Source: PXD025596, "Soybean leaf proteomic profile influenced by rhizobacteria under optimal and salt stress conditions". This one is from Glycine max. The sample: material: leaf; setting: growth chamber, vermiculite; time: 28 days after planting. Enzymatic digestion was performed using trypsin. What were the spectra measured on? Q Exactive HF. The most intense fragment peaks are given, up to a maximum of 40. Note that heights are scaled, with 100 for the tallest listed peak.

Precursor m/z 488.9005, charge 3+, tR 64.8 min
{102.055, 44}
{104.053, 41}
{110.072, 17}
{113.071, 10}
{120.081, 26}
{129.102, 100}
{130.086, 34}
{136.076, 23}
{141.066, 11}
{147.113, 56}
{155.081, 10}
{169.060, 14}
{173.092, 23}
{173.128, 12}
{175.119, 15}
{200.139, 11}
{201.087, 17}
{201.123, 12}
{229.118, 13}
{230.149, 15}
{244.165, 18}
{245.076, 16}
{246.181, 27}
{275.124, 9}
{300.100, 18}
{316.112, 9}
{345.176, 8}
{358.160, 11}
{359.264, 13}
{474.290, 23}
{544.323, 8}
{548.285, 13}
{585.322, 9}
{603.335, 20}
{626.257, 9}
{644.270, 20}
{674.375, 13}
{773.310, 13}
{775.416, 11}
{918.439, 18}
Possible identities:
#1 EGMTKDEAEDLVK	0.99
Calculated monoisotopic mass: 1463.6814 Da | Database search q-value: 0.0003 | Order not fixed by the main ion series: E1-K5, D6-E7
Fragment matches: 102.055 is a1 | 104.053 is Imm-M | 129.102 is y1-H2O | 130.086 is y1-NH3 | 147.113 is y1 | 169.060 is b2-H2O | 173.092 is internal EA-CO | 201.087 is internal EA | 201.123 is internal DL-CO | 229.118 is internal DL | 230.149 is internal TK | 245.076 is internal DE | 246.181 is y2 | 300.100 is b3-H2O | 316.112 is internal DEA | 345.176 is internal TKD | 358.160 is internal EDL | 359.264 is y3 | 474.290 is y4 | 585.322 is y5-H2O | 603.335 is y5 | 644.270 is b6-H2O | 674.375 is y6 | 773.310 is b7-H2O | 918.439 is y8